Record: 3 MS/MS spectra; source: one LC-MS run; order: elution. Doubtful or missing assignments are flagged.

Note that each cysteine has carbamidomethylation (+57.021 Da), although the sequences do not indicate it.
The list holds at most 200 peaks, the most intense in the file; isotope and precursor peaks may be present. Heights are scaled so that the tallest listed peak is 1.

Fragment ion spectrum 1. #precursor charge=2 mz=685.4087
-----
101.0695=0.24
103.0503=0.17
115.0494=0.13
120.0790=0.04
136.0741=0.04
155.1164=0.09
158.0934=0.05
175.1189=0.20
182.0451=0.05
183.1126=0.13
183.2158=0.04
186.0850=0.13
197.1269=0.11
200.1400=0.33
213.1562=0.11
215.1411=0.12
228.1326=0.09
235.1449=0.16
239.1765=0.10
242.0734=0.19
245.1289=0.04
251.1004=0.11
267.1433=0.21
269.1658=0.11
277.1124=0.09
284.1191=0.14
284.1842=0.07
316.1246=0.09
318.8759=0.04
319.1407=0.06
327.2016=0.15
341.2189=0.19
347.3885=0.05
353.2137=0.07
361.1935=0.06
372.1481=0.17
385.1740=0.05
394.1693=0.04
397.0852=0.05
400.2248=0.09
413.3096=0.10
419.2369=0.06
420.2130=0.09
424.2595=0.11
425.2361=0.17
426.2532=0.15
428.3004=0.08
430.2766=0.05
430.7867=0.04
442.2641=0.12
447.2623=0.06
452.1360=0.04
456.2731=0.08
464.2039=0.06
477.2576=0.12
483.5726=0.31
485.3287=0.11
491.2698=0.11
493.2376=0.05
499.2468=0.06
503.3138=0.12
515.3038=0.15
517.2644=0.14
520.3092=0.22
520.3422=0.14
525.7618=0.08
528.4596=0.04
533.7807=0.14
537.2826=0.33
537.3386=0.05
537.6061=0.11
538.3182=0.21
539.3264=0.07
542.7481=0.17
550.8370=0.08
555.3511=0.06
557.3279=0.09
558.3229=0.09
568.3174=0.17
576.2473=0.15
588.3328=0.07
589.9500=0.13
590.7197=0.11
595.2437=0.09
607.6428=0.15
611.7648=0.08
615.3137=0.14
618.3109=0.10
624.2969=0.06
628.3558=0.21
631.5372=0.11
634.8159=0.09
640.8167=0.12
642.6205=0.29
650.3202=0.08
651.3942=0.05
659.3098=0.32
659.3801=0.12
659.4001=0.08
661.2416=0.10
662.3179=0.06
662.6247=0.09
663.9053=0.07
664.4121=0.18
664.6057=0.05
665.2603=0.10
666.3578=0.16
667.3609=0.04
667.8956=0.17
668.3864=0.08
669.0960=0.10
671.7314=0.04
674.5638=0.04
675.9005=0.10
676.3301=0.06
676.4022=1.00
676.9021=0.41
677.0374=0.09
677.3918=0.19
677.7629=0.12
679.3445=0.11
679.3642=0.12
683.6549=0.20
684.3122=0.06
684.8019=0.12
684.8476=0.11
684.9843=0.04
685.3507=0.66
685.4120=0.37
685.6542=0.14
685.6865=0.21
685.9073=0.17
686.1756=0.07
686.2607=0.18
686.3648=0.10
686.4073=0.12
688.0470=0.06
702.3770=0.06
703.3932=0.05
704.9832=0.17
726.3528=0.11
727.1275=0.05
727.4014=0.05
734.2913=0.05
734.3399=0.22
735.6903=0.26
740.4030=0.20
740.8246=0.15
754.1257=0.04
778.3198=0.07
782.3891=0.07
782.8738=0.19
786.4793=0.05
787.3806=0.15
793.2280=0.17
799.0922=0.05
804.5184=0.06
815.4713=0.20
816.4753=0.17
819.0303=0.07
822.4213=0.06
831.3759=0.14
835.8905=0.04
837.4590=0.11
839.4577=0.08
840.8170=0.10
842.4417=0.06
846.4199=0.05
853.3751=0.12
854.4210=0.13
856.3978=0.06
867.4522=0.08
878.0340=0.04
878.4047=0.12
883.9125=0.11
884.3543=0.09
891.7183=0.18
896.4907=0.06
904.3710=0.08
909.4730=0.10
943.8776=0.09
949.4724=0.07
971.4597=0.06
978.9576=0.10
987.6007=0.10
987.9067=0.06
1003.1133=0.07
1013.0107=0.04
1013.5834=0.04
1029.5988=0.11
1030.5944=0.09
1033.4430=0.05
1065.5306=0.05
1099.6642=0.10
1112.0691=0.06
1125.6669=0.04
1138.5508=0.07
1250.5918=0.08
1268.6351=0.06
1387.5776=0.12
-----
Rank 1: unassigned

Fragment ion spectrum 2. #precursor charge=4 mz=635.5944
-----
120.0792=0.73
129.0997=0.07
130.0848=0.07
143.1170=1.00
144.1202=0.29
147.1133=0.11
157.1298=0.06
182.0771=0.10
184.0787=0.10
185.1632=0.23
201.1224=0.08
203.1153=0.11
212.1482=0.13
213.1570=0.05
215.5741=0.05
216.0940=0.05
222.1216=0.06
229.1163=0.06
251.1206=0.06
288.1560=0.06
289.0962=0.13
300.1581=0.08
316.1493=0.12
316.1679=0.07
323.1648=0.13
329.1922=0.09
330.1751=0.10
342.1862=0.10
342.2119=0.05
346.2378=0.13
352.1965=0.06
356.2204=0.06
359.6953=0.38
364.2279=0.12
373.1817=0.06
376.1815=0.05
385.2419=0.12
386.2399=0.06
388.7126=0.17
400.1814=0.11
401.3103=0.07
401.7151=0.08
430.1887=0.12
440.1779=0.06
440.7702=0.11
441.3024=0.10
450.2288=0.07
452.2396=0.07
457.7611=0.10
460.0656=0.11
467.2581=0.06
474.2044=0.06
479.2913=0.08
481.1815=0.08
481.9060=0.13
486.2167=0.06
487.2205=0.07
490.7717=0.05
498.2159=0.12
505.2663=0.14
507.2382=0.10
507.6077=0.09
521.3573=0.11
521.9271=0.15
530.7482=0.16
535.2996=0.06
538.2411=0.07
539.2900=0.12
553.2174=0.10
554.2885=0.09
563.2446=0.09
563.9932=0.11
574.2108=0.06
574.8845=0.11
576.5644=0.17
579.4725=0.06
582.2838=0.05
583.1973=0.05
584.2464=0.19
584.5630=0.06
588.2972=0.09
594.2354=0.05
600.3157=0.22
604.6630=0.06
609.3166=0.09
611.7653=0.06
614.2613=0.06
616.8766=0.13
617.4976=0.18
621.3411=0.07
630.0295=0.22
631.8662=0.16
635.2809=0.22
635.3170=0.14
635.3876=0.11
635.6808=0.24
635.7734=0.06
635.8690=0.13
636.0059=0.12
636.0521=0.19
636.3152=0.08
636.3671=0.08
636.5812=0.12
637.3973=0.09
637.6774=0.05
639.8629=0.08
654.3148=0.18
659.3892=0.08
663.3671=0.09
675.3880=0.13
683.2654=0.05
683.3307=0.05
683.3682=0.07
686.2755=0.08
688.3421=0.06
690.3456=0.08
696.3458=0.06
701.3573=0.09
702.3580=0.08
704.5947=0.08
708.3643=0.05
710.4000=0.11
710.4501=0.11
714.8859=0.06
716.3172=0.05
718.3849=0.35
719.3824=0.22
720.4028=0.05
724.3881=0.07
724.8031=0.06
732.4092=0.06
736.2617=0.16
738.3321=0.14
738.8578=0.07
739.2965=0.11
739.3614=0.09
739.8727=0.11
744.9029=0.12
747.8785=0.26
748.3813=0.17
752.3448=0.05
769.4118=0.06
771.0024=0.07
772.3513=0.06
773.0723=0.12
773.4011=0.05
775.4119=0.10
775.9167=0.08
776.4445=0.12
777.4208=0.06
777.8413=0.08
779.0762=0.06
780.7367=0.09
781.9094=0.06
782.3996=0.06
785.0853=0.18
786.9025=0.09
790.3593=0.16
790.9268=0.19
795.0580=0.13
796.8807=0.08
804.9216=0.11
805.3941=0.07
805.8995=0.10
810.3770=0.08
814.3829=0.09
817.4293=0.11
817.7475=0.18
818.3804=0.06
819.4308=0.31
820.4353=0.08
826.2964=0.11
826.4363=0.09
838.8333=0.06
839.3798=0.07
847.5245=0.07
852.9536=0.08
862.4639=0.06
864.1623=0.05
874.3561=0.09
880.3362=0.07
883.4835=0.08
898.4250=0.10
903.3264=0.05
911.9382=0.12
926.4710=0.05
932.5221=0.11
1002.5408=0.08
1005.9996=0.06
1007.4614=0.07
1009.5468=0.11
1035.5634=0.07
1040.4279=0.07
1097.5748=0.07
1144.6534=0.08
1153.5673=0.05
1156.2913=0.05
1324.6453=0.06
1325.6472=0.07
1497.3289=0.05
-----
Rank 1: GITLHPELFSIDNGLLTPTMKAK(+43.01)
Confidence: outside chance
Could also be: GITLHPELFSIDNGLLTPTMK(+43.01)AK - outside chance
Matched peaks for the leading candidate: 120.08 = imm. F | 143.12 = a2 | 144.12 = a2 isotope | 316.15 = int(SID) | 352.20 = int(TLH) | 359.70 = y6++ | 385.24 = b4 | 400.18 = int(IDNG) | 401.72 = y7-NH3++ | 430.19 = int(SIDN) | 457.76 = y8-H2O++ | 539.29 = b10-H2O++ | 600.32 = y11-NH3++ | 621.34 = y5 | 701.36 = y6-NH3 | 702.36 = y6-NH3 isotope | 718.38 = y6 | 719.38 = y6 isotope | 738.86 = b14-H2O++ | 739.36 = b14-NH3++ | 747.88 = b14++ | 748.38 = b14++ isotope | 819.43 = y7 | 820.44 = y7 isotope | 932.52 = y8 | 1009.55 = y18++

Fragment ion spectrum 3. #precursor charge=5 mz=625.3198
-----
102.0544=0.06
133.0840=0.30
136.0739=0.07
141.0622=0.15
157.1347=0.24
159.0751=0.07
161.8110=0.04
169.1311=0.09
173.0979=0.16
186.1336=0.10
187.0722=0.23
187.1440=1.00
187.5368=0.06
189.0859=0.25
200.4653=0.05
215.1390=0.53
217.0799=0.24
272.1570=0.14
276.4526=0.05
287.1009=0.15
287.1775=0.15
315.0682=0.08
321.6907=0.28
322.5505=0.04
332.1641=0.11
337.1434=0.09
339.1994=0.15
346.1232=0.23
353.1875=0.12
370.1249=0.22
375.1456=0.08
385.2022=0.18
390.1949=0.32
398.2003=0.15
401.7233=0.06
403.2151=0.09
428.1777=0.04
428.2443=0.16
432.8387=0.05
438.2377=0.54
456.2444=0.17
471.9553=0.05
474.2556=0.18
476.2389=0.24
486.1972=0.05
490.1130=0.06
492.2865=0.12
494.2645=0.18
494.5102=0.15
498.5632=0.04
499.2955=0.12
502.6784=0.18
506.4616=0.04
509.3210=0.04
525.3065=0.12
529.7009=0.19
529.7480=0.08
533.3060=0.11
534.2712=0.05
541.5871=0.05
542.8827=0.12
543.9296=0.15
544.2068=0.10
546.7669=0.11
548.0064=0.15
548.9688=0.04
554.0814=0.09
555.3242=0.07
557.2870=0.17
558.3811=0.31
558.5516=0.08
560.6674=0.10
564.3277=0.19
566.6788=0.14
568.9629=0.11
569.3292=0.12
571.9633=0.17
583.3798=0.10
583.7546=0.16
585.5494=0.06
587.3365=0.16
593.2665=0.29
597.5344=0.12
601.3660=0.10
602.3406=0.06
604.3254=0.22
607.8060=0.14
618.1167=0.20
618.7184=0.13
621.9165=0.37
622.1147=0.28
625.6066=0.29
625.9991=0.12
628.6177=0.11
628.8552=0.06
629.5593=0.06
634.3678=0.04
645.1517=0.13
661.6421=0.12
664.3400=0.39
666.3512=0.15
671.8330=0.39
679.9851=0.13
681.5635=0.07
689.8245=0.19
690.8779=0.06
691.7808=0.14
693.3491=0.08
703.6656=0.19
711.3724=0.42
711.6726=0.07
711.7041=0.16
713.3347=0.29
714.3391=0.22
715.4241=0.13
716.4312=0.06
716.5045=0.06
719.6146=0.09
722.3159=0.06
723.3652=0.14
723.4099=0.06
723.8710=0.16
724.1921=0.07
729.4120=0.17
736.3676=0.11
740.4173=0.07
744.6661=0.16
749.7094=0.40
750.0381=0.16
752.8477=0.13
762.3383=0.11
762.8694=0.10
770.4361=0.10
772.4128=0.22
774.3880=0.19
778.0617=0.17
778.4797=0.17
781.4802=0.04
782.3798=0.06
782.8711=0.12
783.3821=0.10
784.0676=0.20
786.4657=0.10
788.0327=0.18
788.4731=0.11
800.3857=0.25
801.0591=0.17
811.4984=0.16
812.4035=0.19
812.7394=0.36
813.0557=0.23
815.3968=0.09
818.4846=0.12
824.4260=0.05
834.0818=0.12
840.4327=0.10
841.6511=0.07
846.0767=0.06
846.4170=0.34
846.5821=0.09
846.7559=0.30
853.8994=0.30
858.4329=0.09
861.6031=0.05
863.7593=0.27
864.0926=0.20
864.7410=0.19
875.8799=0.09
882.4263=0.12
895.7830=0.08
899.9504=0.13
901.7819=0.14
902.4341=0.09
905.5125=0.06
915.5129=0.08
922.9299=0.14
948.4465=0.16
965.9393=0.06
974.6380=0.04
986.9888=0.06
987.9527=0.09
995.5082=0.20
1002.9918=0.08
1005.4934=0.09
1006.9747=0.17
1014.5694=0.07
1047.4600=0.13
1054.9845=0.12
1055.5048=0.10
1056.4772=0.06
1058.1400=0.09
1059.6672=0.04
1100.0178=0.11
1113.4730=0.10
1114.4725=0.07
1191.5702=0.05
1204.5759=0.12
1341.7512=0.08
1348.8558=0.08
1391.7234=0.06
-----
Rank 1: TLSTIATSTDAASVVHSTDLVVEAIVENLK with a calcium ion in place of two protons (+37.947 Da); the site is not settled
Confidence: outside chance
Matched peaks: 102.05 = imm. E | 187.14 = a2 | 215.14 = b2 | 385.20 = b4-H2O | 403.22 = b4 | 569.33 = b6-H2O | 587.34 = b6 | 602.34 = y5 | 621.92 = p-NH3^5 | 622.11 = p-NH3^5 isotope | 711.37 = y20+++ | 711.70 = y20+++ isotope | 715.42 = y6 | 716.43 = y6 isotope | 749.71 = y21+++ | 750.04 = y21+++ isotope | 786.47 = y7 | 812.40 = y23+++ | 812.74 = y23+++ isotope | 846.08 = y24+++ | 915.51 = y8 | 986.99 = y18-NH3++ | 995.51 = y18++ | 1014.57 = y9 | 1204.58 = b24++

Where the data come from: Sampled organism(s): Homo sapiens. Proteomic effects of CRISPR/Cas9-mediated POR knockdown in the human hepatic cell line HepaRG were studied. Two independent POR knockdown lines were compared with a vector control line using label-free LC-MS/MS, with three biological replicates each. The sample: strain: HepaRG; material: differentiated HepaRG cells; genotype: vector control. The digestion used trypsin. Which instrument? 6550 iFunnel Q-TOF LC/MS.